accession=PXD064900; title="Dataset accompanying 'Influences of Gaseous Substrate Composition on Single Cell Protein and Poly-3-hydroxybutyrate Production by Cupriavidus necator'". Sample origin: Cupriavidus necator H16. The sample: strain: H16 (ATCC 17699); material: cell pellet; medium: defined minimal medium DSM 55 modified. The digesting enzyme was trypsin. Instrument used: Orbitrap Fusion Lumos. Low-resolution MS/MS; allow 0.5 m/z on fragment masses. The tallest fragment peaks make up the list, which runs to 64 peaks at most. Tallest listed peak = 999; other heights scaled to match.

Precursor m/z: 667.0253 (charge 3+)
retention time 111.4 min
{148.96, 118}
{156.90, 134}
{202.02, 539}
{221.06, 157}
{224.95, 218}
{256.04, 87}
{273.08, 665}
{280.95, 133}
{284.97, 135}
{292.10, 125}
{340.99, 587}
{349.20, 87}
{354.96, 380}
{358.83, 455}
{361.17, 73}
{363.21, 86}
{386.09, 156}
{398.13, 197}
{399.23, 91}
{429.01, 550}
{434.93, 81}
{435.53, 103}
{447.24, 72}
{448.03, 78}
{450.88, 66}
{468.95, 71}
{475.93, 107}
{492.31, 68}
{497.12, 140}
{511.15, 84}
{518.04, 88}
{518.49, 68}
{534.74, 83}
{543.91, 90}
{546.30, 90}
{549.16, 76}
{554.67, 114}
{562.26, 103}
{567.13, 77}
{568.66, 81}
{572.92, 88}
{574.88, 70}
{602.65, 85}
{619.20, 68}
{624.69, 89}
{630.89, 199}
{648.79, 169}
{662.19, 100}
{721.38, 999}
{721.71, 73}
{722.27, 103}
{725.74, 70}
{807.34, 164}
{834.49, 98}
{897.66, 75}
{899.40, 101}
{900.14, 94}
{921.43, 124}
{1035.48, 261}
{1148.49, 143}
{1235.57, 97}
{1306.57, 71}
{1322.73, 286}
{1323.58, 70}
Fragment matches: y3 (340.99), y4 (398.13), y5 (511.15), y7 (721.38), y7 2+ (361.17), y8 (834.49), y9 (921.43), y10 (1035.48), y10 2+ (518.04), y11 (1148.49), y11 2+ (574.88), y12 (1235.57), y13 (1322.73), y13 2+ (662.19), y14 2+ (725.74), y15 2+ (807.34), y17 2+ (899.40), b2 (202.02), b3 (273.08), b4 (386.09), b5 (549.16), b12-H2O 2+ (630.89), b3-NH3 or y5 2+ (256.04), y13 13C (1323.58)
Top candidate: SNALYQSSINSLPLLGHGK (very strong)
Modifications: none
Theoretical neutral mass: 1998.0534 Da
Mass error: +0.3 ppm
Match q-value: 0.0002
Source protein: Phosphoribosylaminoimidazole-succinocarboxamide synthase (purC, Q0KE53)
Protein's organism: Cupriavidus necator
Residues the ladder does not order: S1-N2, P13-L14, H17-K19